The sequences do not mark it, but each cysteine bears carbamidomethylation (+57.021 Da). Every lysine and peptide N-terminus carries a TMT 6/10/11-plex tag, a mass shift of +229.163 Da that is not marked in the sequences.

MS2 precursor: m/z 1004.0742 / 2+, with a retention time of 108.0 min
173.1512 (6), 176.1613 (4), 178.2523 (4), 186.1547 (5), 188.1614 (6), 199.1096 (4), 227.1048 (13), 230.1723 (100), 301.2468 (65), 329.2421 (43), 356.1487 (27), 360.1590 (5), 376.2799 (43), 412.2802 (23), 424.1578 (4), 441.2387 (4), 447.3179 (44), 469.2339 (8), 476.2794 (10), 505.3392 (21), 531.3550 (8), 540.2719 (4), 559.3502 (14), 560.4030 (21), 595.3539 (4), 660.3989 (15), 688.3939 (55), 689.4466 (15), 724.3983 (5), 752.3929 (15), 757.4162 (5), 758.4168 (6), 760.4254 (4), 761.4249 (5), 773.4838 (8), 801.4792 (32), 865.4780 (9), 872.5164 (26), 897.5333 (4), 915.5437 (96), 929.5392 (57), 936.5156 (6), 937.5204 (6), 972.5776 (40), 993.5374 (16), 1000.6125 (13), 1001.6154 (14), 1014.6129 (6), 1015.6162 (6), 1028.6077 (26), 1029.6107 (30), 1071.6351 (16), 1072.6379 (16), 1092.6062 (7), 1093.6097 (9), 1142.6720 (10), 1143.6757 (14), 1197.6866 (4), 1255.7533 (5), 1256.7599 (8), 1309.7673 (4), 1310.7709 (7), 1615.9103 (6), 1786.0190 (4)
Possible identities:
  VM(ox)FELAGVPEEIAK: firm
Modified residues: oxidation on M2
Formula: C86[13C]8H153N17[15N]2O26S
Calculated monoisotopic mass: 2006.1164 Da
Precursor mass error: +8.7 ppm
Matched intensity: 80%
Bond coverage: 11 of 13
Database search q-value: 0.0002
Protein match: Large ribosomal subunit protein uL16 (rplP, B8G1X3)
Position in protein: 102-115
Neutral mass: 2006.134 Da
Residues whose order the peaks leave open: F3-E4, P9-E10
Annotated peaks: {"cleaved tag": 230.1723, "a1": 301.2468, "b1": 329.2421, "internal-PEE": 356.1487, "y1": 376.2799, "b2-CH4SO": 412.2802, "internal-M(ox)FE": 424.1578, "y2": 447.3179, "internal-PEEI": 469.2339, "b2": 476.2794, "internal-PEEIA": 540.2719, "b3-CH4SO": 559.3502, "y3": 560.4030, "a3": 595.3539, "b4-CH4SO": 688.3939, "y4": 689.4466, "a4": 724.3983, "b4": 752.3929, "b5-CH4SO": 801.4792, "b5": 865.4780, "b6-CH4SO": 872.5164, "y6-H2O": 897.5333, "y6": 915.5437, "b7-CH4SO": 929.5392, "b6": 936.5156, "b6 M+1": 937.5204, "b7": 993.5374, "y7": 1014.6129, "y7 M+1": 1015.6162, "b8-CH4SO": 1028.6077, "b8-CH4SO M+1": 1029.6107, "y8": 1071.6351, "y8 M+1": 1072.6379, "b8": 1092.6062, "b8 M+1": 1093.6097, "y9": 1142.6720, "y9 M+1": 1143.6757, "y10": 1255.7533}

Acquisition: Organism: Desulfitobacterium hafniense DCB-2. Sample details: strain: DCB-2; material: cells; extract: OFF-Gel peptide fraction; fraction: 01. Peptides were produced with trypsin as the protease. MS/MS on Orbitrap Fusion Lumos, fragmentation by HCD.